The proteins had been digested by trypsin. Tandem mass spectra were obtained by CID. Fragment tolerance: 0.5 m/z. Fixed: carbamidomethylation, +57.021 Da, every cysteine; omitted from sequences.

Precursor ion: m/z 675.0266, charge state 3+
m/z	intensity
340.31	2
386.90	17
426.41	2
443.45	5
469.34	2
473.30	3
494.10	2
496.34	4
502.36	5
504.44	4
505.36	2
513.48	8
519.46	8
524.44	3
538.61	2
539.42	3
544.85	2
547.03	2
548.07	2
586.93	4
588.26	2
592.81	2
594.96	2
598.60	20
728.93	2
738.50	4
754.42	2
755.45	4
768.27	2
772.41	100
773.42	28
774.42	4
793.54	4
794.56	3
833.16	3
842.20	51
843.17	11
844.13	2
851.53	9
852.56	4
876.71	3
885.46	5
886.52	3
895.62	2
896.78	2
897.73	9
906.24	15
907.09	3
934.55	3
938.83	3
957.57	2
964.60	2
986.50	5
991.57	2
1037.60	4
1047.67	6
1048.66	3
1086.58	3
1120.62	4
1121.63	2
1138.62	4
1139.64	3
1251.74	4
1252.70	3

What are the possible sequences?
RIPELELWTLPSDNSPR (0.99)

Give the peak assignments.
386.90 y7^2; 473.30 y4; 496.34 b4; 519.46 b8^2; 586.93 y10^2; 588.26 y5; 738.50 b6; 754.42 y7-H2O; 772.41 y7; 773.42 y7 isotope; 851.53 b7; 852.56 b7 isotope; 885.46 y8; 886.52 y8 isotope; 986.50 y9; 1037.60 b8; 1120.62 b9-H2O; 1138.62 b9; 1139.64 b9 isotope; 1251.74 b10; 1252.70 b10 isotope